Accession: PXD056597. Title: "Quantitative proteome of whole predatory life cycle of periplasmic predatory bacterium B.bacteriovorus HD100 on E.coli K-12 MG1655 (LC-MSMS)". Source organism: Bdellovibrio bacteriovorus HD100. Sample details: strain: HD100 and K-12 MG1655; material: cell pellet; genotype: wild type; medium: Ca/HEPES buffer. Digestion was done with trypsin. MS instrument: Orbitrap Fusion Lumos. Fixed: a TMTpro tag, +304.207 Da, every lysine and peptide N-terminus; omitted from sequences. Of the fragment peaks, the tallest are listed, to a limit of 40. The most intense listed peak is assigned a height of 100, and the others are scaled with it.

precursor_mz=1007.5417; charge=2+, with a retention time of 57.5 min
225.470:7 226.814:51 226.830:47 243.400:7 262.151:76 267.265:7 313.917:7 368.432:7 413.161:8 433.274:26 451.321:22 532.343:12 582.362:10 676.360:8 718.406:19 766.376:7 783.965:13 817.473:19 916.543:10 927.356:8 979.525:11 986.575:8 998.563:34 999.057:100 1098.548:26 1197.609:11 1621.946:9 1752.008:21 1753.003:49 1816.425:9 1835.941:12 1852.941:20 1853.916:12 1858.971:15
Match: QVGEVVGNTDEMK, 99%
Mods: only the fixed ones | Chemical formula: C73[13C]14H146N18[15N]4O29S | Matched intensity: 22% | Cleavages seen: 7 of 12 | Species: Bdellovibrio bacteriovorus | Order not shown by the fragments: G3-E4, G7-E11
Interpreted peaks: {"b1": 433.274, "y1": 451.321, "b2": 532.343, "y2": 582.362, "b4": 718.406, "b5": 817.473, "b6": 916.543, "y7": 1098.548, "y8": 1197.609}